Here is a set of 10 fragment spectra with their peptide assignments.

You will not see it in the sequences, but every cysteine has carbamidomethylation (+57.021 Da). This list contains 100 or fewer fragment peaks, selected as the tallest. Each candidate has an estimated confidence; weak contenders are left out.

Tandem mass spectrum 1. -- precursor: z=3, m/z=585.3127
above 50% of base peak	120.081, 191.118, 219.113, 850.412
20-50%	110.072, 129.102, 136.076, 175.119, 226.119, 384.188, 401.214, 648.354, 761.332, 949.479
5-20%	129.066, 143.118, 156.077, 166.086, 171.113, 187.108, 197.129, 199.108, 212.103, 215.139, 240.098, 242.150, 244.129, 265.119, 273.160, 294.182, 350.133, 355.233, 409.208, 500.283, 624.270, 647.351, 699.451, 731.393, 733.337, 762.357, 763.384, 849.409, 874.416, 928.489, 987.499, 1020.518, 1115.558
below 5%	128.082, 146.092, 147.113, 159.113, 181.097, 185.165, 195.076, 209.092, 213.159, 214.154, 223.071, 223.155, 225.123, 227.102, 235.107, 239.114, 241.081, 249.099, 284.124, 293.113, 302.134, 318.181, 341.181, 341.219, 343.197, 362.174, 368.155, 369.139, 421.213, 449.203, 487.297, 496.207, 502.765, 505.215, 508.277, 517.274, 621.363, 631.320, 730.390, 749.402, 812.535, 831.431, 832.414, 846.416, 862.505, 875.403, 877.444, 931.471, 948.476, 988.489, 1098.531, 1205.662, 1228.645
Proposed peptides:
* QQEQQHILQLVDKF [99%]
Backbone bonds with an ion: 7 of 13
Peak assignments: 166.09 [y(1)] | 294.18 [y(2)] | 409.21 [y(3)] | 508.28 [y(4)] | 621.36 [y(5)] | 862.51 [y(7)] | 749.40 [y(12) 2+] | 239.11 [b(2)-H2O] | 240.10 [b(2)-NH3] | 368.16 [b(3)-H2O] | 369.14 [b(3)-NH3] | 624.27 [b(5)-H2O] | 761.33 [b(6)-H2O] | 874.42 [b(7)-H2O] | 875.40 [b(7)-NH3] | 987.50 [b(8)-H2O] | 988.49 [b(8)-NH3] | 1115.56 [b(9)-H2O] | 1228.65 [b(10)-H2O] | 341.22 [internal-QLV] | 343.20 [internal-VDK] | 355.23 [internal-ILQ] | 110.07 [immonium H] | 120.08 [immonium F]

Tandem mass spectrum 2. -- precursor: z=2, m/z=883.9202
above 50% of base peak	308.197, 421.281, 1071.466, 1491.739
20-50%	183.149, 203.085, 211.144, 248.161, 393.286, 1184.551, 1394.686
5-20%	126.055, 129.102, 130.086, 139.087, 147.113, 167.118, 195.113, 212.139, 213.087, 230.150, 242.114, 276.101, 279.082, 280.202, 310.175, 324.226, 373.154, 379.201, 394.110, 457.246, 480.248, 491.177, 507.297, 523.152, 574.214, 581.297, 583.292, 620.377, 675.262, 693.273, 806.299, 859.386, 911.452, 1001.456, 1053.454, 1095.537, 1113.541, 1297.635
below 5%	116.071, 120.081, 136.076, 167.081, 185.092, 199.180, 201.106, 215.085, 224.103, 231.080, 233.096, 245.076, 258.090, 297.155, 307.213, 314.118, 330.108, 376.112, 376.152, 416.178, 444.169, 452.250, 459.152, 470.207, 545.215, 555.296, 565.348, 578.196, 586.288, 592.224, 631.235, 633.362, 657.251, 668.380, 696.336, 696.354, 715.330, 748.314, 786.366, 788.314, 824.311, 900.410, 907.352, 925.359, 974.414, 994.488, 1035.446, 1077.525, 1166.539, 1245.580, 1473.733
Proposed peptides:
* SGMPPIIPDYDTTMTK [99%]
Backbone bonds with an ion: 12 of 15 | Taxon: Spodoptera frugiperda
Peak assignments: 147.11 [y(1)] | 248.16 [y(2)] | 379.20 [y(3)] | 480.25 [y(4)] | 581.30 [y(5)] | 859.39 [y(7)] | 974.41 [y(8)] | 1071.47 [y(9)] | 1184.55 [y(10)] | 1297.64 [y(11)] | 1394.69 [y(12)] | 1491.74 [y(13)] | 276.10 [b(3)] | 373.15 [b(4)] | 470.21 [b(5)] | 583.29 [b(6)] | 129.10 [y(1)-H2O] | 130.09 [y(1)-NH3] | 230.15 [y(2)-H2O] | 1053.45 [y(9)-H2O] | 1166.54 [y(10)-H2O] | 1473.73 [y(13)-H2O] | 258.09 [b(3)-H2O] | 555.30 [a(6)] | 308.20 [internal-PPI] | 324.23 [internal-PII] | 376.15 [internal-PDY] | 421.28 [internal-PPII] | 491.18 [internal-PDYD] | 592.22 [internal-PDYDT] | 633.36 [internal-PPIIPD] | 693.27 [internal-PDYDTT] | 136.08 [immonium Y]

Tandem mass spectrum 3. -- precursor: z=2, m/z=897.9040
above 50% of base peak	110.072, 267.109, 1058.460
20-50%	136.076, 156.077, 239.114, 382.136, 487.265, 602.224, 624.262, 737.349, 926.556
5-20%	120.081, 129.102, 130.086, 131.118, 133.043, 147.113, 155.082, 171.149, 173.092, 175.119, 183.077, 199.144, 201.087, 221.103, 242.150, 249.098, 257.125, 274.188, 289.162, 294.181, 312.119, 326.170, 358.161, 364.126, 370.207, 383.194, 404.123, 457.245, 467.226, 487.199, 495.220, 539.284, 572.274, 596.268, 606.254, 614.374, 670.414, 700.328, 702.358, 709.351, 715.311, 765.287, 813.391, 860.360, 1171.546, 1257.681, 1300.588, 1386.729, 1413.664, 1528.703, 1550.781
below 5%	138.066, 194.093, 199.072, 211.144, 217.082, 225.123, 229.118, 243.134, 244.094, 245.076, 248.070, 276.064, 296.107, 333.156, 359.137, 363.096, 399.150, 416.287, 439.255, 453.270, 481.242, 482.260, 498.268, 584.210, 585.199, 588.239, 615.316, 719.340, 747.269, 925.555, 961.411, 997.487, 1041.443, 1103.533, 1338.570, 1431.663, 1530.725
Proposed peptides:
* HEDLELPTCQDYFK [99%]
Backbone bonds with an ion: 12 of 13
Peak assignments: 147.11 [y(1)] | 294.18 [y(2)] | 457.25 [y(3)] | 572.27 [y(4)] | 700.33 [y(5)] | 860.36 [y(6)] | 961.41 [y(7)] | 1058.46 [y(8)] | 1171.55 [y(9)] | 1300.59 [y(10)] | 1413.66 [y(11)] | 1528.70 [y(12)] | 267.11 [b(2)] | 382.14 [b(3)] | 495.22 [b(4)] | 624.26 [b(5)] | 737.35 [b(6)] | 1338.57 [b(11)] | 129.10 [y(1)-H2O] | 130.09 [y(1)-NH3] | 1041.44 [y(8)-NH3] | 249.10 [b(2)-H2O] | 364.13 [b(3)-H2O] | 606.25 [b(5)-H2O] | 719.34 [b(6)-H2O] | 239.11 [a(2)] | 467.23 [a(4)] | 596.27 [a(5)] | 709.35 [a(6)] | 211.14 [internal-LP] | 217.08 [internal-ED-CO] | 225.12 [internal-LE-H2O] | 229.12 [internal-DL] | 243.13 [internal-LE] | 244.09 [internal-QD] | 245.08 [internal-ED] | 358.16 [internal-EDL] | 359.14 [internal-PTC] | 404.12 [internal-CQD] | 453.27 [internal-LELP] | 487.20 [internal-PTCQ] | 602.22 [internal-PTCQD] | 765.29 [internal-PTCQDY] | 110.07 [immonium H] | 120.08 [immonium F] | 133.04 [immonium C(cam)] | 136.08 [immonium Y]

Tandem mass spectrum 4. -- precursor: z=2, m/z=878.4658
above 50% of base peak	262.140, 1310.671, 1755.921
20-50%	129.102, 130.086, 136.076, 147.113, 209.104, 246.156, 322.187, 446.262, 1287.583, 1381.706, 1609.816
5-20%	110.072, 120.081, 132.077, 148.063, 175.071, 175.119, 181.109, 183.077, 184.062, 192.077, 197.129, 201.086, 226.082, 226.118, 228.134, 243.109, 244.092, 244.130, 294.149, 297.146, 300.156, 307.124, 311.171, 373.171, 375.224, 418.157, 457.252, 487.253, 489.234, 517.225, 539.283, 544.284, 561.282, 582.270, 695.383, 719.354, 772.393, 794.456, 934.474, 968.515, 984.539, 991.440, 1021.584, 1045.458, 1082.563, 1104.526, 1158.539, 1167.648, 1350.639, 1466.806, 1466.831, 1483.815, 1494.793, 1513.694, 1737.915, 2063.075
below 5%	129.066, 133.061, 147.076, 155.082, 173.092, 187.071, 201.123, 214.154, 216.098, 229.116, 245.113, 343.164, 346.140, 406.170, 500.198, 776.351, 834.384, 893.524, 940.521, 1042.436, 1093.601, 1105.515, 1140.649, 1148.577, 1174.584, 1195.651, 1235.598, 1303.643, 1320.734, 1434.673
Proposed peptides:
* SSDQVVRPVNLDALDK [99%]
Backbone bonds with an ion: 12 of 15
Peak assignments: 147.11 [y(1)] | 262.14 [y(2)] | 375.22 [y(3)] | 446.26 [y(4)] | 561.28 [y(5)] | 984.54 [y(9)] | 1466.83 [y(13)] | 175.07 [b(2)] | 418.16 [b(4)] | 517.23 [b(5)] | 772.39 [b(7)] | 968.52 [b(9)] | 1082.56 [b(10)] | 1195.65 [b(11)] | 1310.67 [b(12)] | 1381.71 [b(13)] | 1494.79 [b(14)] | 1609.82 [b(15)] | 129.10 [y(1)-H2O] | 130.09 [y(1)-NH3] | 244.13 [y(2)-H2O] | 245.11 [y(2)-NH3] | 500.20 [b(5)-NH3] | 147.08 [a(2)] | 940.52 [a(9)] | 1167.65 [a(11)] | 1466.81 [a(14)] | 1755.92 [p] | 300.16 [internal-LDA] | 311.17 [internal-PVN] | 343.16 [internal-DQV] | 539.28 [internal-PVNLD]

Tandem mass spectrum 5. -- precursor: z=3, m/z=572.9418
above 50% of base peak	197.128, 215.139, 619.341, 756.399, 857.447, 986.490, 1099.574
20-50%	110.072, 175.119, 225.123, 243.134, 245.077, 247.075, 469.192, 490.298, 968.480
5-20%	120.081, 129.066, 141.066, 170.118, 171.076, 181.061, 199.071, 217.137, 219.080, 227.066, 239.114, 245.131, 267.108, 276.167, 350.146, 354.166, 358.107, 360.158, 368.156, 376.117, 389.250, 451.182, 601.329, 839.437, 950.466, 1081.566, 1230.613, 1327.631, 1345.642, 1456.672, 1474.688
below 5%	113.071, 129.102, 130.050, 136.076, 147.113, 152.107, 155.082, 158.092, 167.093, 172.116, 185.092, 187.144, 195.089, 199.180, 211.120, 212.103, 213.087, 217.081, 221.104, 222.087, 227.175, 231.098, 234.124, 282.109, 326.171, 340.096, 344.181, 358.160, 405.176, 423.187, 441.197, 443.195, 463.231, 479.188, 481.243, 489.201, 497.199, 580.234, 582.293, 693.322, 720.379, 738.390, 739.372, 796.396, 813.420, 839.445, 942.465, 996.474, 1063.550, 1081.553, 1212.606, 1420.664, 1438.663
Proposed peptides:
* ELEDMLETHETLTR [99%]
Backbone bonds with an ion: 12 of 13
Peak assignments: 175.12 [y(1)] | 276.17 [y(2)] | 389.25 [y(3)] | 490.30 [y(4)] | 619.34 [y(5)] | 756.40 [y(6)] | 857.45 [y(7)] | 986.49 [y(8)] | 1099.57 [y(9)] | 1230.61 [y(10)] | 1345.64 [y(11)] | 1474.69 [y(12)] | 243.13 [b(2)] | 158.09 [y(1)-NH3] | 601.33 [y(5)-H2O] | 738.39 [y(6)-H2O] | 739.37 [y(6)-NH3] | 839.44 [y(7)-H2O] | 968.48 [y(8)-H2O] | 1081.57 [y(9)-H2O] | 1212.61 [y(10)-H2O] | 1327.63 [y(11)-H2O] | 1456.67 [y(12)-H2O] | 225.12 [b(2)-H2O] | 354.17 [b(3)-H2O] | 469.19 [b(4)-H2O] | 215.14 [a(2)] | 344.18 [a(3)] | 211.12 [internal-TH-CO] | 213.09 [internal-ET-H2O] | 217.08 [internal-ED-CO] | 217.14 [internal-ML-CO] | 219.08 [internal-DM-CO] | 221.10 [internal-TH-H2O] | 227.07 [internal-ED-H2O] | 231.10 [internal-ET] | 239.11 [internal-TH] | 245.08 [internal-ED] | 245.13 [internal-ML] | 247.08 [internal-DM] | 267.11 [internal-HE] | 350.15 [internal-ETH-H2O] | 358.11 [internal-EDM-H2O] | 358.16 [internal-LED] | 360.16 [internal-DML] | 368.16 [internal-ETH] | 376.12 [internal-EDM] | 481.24 [internal-LETH] | 489.20 [internal-LEDM] | 497.20 [internal-ETHE] | 110.07 [immonium H]

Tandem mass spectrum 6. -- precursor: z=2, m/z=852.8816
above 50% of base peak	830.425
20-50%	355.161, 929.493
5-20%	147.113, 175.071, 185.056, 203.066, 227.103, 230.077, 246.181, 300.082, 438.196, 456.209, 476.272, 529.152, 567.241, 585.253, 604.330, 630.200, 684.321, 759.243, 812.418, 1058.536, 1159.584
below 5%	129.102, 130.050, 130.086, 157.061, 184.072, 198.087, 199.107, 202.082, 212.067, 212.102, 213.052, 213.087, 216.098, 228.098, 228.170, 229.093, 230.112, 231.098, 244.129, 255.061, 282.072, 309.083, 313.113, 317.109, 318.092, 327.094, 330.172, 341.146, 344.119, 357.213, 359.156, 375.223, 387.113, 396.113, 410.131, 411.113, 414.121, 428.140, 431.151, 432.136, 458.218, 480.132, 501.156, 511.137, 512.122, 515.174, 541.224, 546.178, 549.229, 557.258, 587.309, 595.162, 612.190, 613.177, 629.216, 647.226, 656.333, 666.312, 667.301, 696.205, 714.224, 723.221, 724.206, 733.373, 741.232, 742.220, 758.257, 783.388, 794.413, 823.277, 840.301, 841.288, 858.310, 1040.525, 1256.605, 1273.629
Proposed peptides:
* DSDNNTEVPEQTEVK [99%]
Backbone bonds with an ion: 13 of 14 | Taxon: Spodoptera frugiperda
Peak assignments: 147.11 [y(1)] | 246.18 [y(2)] | 375.22 [y(3)] | 476.27 [y(4)] | 604.33 [y(5)] | 733.37 [y(6)] | 830.43 [y(7)] | 929.49 [y(8)] | 1058.54 [y(9)] | 1159.58 [y(10)] | 1273.63 [y(11)] | 203.07 [b(2)] | 318.09 [b(3)] | 432.14 [b(4)] | 546.18 [b(5)] | 647.23 [b(6)] | 129.10 [y(1)-H2O] | 130.09 [y(1)-NH3] | 228.17 [y(2)-H2O] | 357.21 [y(3)-H2O] | 587.31 [y(5)-NH3] | 812.42 [y(7)-H2O] | 1040.53 [y(9)-H2O] | 1256.61 [y(11)-NH3] | 185.06 [b(2)-H2O] | 300.08 [b(3)-H2O] | 414.12 [b(4)-H2O] | 529.15 [b(5)-NH3] | 629.22 [b(6)-H2O] | 630.20 [b(6)-NH3] | 758.26 [b(7)-H2O] | 759.24 [b(7)-NH3] | 858.31 [b(8)-NH3] | 175.07 [a(2)] | 198.09 [internal-NT-H2O] | 199.11 [internal-PE-CO] | 202.08 [internal-DN-CO] | 212.10 [internal-QT-H2O] | 213.09 [internal-TE-H2O] | 216.10 [internal-NT] | 227.10 [internal-PE] | 229.09 [internal-NN] | 230.08 [internal-DN] | 230.11 [internal-QT] | 231.10 [internal-TE] | 317.11 [internal-SDN] | 341.15 [internal-EQT-H2O] | 344.12 [internal-DNN] | 355.16 [internal-PEQ] | 359.16 [internal-EQT] | 431.15 [internal-SDNN] | 456.21 [internal-PEQT] | 585.25 [internal-PEQTE] | 684.32 [internal-PEQTEV]

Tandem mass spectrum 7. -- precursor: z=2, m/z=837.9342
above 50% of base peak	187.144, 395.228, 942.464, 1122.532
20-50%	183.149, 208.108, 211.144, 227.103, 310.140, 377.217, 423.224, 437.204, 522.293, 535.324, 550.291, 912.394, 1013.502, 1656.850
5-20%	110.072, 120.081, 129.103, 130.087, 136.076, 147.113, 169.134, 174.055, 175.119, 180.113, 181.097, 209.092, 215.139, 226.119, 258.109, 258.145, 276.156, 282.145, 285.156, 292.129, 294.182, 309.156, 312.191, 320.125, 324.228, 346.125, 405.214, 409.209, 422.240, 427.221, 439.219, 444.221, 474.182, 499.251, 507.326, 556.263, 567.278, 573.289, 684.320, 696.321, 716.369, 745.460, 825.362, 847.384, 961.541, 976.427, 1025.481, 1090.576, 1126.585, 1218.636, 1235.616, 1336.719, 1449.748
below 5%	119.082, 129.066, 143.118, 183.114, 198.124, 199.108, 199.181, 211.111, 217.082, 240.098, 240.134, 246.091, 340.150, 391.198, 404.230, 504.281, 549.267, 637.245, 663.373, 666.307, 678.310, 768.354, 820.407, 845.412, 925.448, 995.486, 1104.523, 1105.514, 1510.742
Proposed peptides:
* QPTIIPISEEQYEK [99%]
Backbone bonds with an ion: 11 of 13
Peak assignments: 147.11 [y(1)] | 276.16 [y(2)] | 439.22 [y(3)] | 567.28 [y(4)] | 696.32 [y(5)] | 825.36 [y(6)] | 912.39 [y(7)] | 1025.48 [y(8)] | 1122.53 [y(9)] | 1235.62 [y(10)] | 1449.75 [y(12)] | 226.12 [b(2)] | 129.10 [y(1)-H2O] | 130.09 [y(1)-NH3] | 258.15 [y(2)-H2O] | 549.27 [y(4)-H2O] | 678.31 [y(5)-H2O] | 1104.52 [y(9)-H2O] | 1105.51 [y(9)-NH3] | 716.37 [y(12)-H2O 2+] | 208.11 [b(2)-H2O] | 209.09 [b(2)-NH3] | 309.16 [b(3)-H2O] | 310.14 [b(3)-NH3] | 422.24 [b(4)-H2O] | 423.22 [b(4)-NH3] | 535.32 [b(5)-H2O] | 745.46 [b(7)-H2O] | 961.54 [b(9)-H2O] | 1090.58 [b(10)-H2O] | 1218.64 [b(11)-H2O] | 1510.74 [b(13)-H2O] | 198.12 [a(2)] | 294.18 [internal-PTI-H2O] | 312.19 [internal-PTI] | 324.23 [internal-IIP] | 346.13 [internal-SEE] | 427.22 [internal-PISE] | 474.18 [internal-SEEQ] | 556.26 [internal-PISEE] | 684.32 [internal-PISEEQ] | 136.08 [immonium Y]

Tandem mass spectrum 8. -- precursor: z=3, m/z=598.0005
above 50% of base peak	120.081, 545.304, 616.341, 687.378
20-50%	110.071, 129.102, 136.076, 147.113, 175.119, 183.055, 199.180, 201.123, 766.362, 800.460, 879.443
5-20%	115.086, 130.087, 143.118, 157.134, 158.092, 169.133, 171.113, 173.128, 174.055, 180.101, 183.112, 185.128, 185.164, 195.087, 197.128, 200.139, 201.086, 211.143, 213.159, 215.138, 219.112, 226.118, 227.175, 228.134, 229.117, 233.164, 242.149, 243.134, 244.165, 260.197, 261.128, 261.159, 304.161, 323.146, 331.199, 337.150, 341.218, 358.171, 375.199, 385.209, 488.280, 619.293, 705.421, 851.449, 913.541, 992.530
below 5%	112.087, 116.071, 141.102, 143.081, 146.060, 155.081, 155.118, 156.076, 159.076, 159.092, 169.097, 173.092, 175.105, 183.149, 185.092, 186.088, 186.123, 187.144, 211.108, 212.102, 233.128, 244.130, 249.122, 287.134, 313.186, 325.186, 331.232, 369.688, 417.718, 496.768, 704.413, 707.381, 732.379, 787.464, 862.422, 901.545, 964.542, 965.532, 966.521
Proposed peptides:
* GHQGPAAFLLLAAGLAER [99%]
Backbone bonds with an ion: 13 of 17
Peak assignments: 175.12 [y(1)] | 304.16 [y(2)] | 375.20 [y(3)] | 488.28 [y(4)] | 545.30 [y(5)] | 616.34 [y(6)] | 687.38 [y(7)] | 800.46 [y(8)] | 913.54 [y(9)] | 195.09 [b(2)] | 323.15 [b(3)] | 619.29 [b(7)] | 766.36 [b(8)] | 879.44 [b(9)] | 992.53 [b(10)] | 496.77 [b(10) 2+] | 158.09 [y(1)-NH3] | 287.13 [y(2)-NH3] | 358.17 [y(3)-NH3] | 862.42 [b(9)-NH3] | 851.45 [a(9)] | 115.09 [internal-AA-CO] | 141.10 [internal-PA-CO] | 143.08 [internal-AA] | 143.12 [internal-GL-CO] | 155.08 [internal-GP] | 157.13 [internal-LA-CO] | 169.10 [internal-PA] | 171.11 [internal-GL] | 173.09 [internal-AE-CO] | 185.13 [internal-LA] | 186.09 [internal-QG] | 199.18 [internal-LL-CO] | 201.09 [internal-AE] | 219.11 [internal-AF] | 226.12 [internal-GPA] | 227.18 [internal-LL] | 233.16 [internal-FL-CO] | 242.15 [internal-AGL] | 261.16 [internal-FL] | 313.19 [internal-LAAG] | 110.07 [immonium H] | 112.09 [immonium R-NH3] | 120.08 [immonium F]

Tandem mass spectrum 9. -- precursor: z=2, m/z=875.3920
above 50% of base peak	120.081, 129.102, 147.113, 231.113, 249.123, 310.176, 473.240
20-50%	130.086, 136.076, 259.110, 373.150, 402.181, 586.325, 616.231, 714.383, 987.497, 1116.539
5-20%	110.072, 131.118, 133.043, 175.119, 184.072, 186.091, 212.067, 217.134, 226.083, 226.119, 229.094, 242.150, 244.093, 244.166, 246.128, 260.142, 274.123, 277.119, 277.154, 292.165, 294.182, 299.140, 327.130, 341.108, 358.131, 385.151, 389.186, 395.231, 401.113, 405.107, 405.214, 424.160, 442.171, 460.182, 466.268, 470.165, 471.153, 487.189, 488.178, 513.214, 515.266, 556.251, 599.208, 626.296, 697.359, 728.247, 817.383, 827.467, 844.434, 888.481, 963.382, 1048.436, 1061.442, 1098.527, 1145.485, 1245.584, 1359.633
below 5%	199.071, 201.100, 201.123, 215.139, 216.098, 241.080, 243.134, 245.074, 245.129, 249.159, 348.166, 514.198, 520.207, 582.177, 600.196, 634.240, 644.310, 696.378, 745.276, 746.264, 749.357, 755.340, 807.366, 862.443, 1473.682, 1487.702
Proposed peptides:
* EFNNEECLQLYYK [99%]
Backbone bonds with an ion: 11 of 12
Peak assignments: 147.11 [y(1)] | 310.18 [y(2)] | 473.24 [y(3)] | 586.33 [y(4)] | 714.38 [y(5)] | 827.47 [y(6)] | 987.50 [y(7)] | 1116.54 [y(8)] | 1245.58 [y(9)] | 1359.63 [y(10)] | 1473.68 [y(11)] | 277.12 [b(2)] | 129.10 [y(1)-H2O] | 130.09 [y(1)-NH3] | 292.17 [y(2)-H2O] | 697.36 [y(5)-NH3] | 1098.53 [y(8)-H2O] | 259.11 [b(2)-H2O] | 373.15 [b(3)-H2O] | 487.19 [b(4)-H2O] | 488.18 [b(4)-NH3] | 616.23 [b(5)-H2O] | 745.28 [b(6)-H2O] | 746.26 [b(6)-NH3] | 249.12 [a(2)] | 201.10 [internal-NN-CO] | 216.10 [internal-NE-CO] | 226.08 [internal-NE-H2O] | 229.09 [internal-NN] | 242.15 [internal-LQ] | 244.09 [internal-NE] | 246.13 [internal-CL-CO] | 249.16 [internal-LY-CO] | 274.12 [internal-CL] | 277.15 [internal-LY] | 402.18 [internal-CLQ] | 405.21 [internal-QLY] | 515.27 [internal-CLQL] | 120.08 [immonium F] | 133.04 [immonium C(cam)] | 136.08 [immonium Y]

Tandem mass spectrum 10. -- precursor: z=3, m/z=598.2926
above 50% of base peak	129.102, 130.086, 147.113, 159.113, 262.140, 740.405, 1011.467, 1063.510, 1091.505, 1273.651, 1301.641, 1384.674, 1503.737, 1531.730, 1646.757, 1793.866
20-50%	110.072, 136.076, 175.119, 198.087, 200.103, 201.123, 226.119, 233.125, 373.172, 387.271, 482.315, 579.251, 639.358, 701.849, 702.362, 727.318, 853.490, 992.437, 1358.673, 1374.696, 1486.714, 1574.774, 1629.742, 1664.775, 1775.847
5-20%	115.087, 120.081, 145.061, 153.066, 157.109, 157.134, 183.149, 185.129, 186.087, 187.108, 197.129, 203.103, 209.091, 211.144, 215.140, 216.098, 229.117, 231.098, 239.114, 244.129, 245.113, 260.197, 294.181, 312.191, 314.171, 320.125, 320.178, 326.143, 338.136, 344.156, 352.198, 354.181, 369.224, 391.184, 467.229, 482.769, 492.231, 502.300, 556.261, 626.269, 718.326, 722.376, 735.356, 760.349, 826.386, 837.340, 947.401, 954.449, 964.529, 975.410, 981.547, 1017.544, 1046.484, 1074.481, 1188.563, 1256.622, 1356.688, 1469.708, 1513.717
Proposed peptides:
* RYGSDRPCVPLTEDK [99%]
Backbone bonds with an ion: 9 of 14 | Taxon: Spodoptera frugiperda
Peak assignments: 147.11 [y(1)] | 262.14 [y(2)] | 391.18 [y(3)] | 492.23 [y(4)] | 702.36 [y(6)] | 579.25 [b(5)] | 735.36 [b(6)] | 992.44 [b(8)] | 1091.51 [b(9)] | 1188.56 [b(10)] | 1301.64 [b(11)] | 701.85 [b(12) 2+] | 1531.73 [b(13)] | 1646.76 [b(14)] | 129.10 [y(1)-H2O] | 130.09 [y(1)-NH3] | 244.13 [y(2)-H2O] | 245.11 [y(2)-NH3] | 373.17 [y(3)-H2O] | 718.33 [b(6)-NH3] | 975.41 [b(8)-NH3] | 1074.48 [b(9)-NH3] | 1384.67 [b(12)-H2O] | 1513.72 [b(13)-H2O] | 1629.74 [b(14)-NH3] | 1063.51 [a(9)] | 1273.65 [a(11)] | 1503.74 [a(13)] | 294.18 [internal-PLT-H2O] | 312.19 [internal-PLT] | 556.26 [internal-PLTED] | 136.08 [immonium Y]

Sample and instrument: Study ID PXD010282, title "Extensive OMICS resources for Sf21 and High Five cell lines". Organisms in this study: Spodoptera frugiperda and Trichoplusia ni. Enzyme: trypsin. Fragment m/z values are singly charged equivalents where a charge could be assigned, and as recorded otherwise.